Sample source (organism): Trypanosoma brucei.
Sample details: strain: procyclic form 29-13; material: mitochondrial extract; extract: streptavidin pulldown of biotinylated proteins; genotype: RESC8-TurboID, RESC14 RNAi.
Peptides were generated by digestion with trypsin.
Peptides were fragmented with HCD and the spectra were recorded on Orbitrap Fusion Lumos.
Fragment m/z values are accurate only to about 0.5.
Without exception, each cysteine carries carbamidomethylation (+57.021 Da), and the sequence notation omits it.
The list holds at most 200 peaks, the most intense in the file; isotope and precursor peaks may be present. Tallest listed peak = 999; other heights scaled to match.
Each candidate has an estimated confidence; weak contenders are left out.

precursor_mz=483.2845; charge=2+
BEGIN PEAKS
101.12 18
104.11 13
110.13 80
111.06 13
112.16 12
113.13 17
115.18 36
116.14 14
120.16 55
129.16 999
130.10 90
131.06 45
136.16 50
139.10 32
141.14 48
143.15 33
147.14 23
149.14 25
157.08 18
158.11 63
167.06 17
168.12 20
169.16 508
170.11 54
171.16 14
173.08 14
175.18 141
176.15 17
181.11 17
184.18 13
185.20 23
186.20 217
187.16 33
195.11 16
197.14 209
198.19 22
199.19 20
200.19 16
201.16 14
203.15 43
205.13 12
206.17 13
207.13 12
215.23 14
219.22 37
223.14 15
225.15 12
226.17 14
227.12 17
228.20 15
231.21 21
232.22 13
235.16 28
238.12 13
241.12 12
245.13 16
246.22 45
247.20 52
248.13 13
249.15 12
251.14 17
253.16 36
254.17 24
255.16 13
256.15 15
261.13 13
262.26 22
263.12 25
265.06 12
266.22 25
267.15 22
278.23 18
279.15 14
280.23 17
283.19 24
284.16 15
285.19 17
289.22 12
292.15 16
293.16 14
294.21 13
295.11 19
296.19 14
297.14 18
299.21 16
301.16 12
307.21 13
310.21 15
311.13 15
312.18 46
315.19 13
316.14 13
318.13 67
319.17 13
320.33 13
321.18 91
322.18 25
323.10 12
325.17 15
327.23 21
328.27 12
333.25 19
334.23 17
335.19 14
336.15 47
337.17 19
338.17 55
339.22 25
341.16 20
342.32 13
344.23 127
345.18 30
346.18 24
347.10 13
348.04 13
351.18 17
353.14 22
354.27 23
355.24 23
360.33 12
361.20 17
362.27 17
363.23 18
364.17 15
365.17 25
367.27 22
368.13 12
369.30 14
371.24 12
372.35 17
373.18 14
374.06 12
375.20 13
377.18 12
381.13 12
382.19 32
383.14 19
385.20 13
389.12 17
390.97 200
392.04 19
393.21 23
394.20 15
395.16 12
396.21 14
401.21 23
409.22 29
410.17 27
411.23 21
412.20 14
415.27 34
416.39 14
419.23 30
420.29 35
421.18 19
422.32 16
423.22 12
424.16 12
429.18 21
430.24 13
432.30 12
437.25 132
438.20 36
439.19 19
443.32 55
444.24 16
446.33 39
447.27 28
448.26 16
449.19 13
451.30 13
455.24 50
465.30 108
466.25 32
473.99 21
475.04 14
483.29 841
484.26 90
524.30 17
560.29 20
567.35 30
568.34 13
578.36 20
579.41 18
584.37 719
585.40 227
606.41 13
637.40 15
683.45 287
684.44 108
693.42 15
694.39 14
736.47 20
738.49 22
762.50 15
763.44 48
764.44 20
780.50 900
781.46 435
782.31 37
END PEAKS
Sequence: GKPVFVYR
Probability: 99%
Calculated mass: 964.5494 Da; Mass error: +5.2 ppm; Backbone bonds with an ion: 6 of 7; Protein: Reiske iron-sulfur protein, mitochondrial (Tb09.211.4700, Q38D40); Position in protein: 191-198; Species: Trypanosoma brucei; Observed mass: 964.554 Da; Residues whose order the peaks leave open: G1-K2
Fragment ions:
m/z 780.50: y6
m/z 584.37: y4
m/z 169.16: b2-NH3
m/z 781.46: y6 isotope
m/z 683.45: y5
m/z 585.40: y4 isotope
m/z 186.20: b2
m/z 390.97: y6++
m/z 175.18: y1
m/z 437.25: y3
m/z 684.44: y5 isotope
m/z 321.18: y2-NH3
m/z 120.16: imm F
m/z 338.17: y2
m/z 136.16: imm Y
m/z 438.20: y3 isotope
m/z 420.29: y3-NH3
m/z 567.35: y4-NH3
m/z 266.22: b3-NH3
m/z 283.19: b3
m/z 568.34: y4-NH3 isotope